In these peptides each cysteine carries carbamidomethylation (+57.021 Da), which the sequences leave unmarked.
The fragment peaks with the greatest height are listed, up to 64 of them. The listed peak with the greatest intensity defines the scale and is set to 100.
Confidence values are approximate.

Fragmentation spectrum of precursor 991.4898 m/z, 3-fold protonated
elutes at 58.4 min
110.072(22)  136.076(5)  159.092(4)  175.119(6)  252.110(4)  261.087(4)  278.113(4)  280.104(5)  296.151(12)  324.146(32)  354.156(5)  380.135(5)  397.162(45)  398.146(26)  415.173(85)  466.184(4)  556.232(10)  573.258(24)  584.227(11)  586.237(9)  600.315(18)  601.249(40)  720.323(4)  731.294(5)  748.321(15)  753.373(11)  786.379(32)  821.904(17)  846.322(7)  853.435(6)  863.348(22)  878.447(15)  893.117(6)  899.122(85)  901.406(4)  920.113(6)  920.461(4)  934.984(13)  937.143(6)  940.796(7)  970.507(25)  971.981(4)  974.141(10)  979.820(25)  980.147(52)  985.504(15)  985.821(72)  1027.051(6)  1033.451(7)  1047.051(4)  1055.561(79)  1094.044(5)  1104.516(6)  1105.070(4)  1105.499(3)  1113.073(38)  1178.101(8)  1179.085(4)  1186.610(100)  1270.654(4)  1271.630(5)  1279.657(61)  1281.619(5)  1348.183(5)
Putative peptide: YNHWFDGLALLHSFTIRDGEVYYR, confident
Elemental formula: C140H194N36O37
Error: +2.4 ppm
Explained intensity: 83%
Bonds covered: 16 of 23
Protein: Beta,beta-carotene 15,15'-dioxygenase (BCO1, Q9HAY6)
Taxon: Homo sapiens
Precursor neutral mass: 2971.448 Da
Annotated peaks:
110.072	imm. H
136.076	imm. Y
159.092	imm. W
175.119	y1
252.110	int NH
261.087	b2-NH3
278.113	b2
296.151	int HW-CO
324.146	int HW
397.162	b3-H2O
398.146	b3-NH3
415.173	b3
573.258	a4
584.227	b4-NH3
600.315	y4
601.249	b4
720.323	a5
731.294	b5-NH3
748.321	b5
753.373	y12^2
786.379	y6
821.904	y13^2
846.322	b6-NH3
853.435	y21^3
863.348	b6
878.447	y14^2
899.122	y22^3
901.406	y7
934.984	y15^2
970.507	y16^2
985.821	precursor-NH3^3
1027.051	y17^2
1033.451	b8
1047.051	y18-NH3^2
1055.561	y18^2
1094.044	b18^2
1113.073	y19^2
1178.101	y20-NH3^2
1186.610	y20^2
1271.630	y10
1279.657	y21^2
1348.183	y22^2

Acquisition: Organism: Homo sapiens. Protein digestion was performed with trypsin. The spectra were recorded with HCD fragmentation.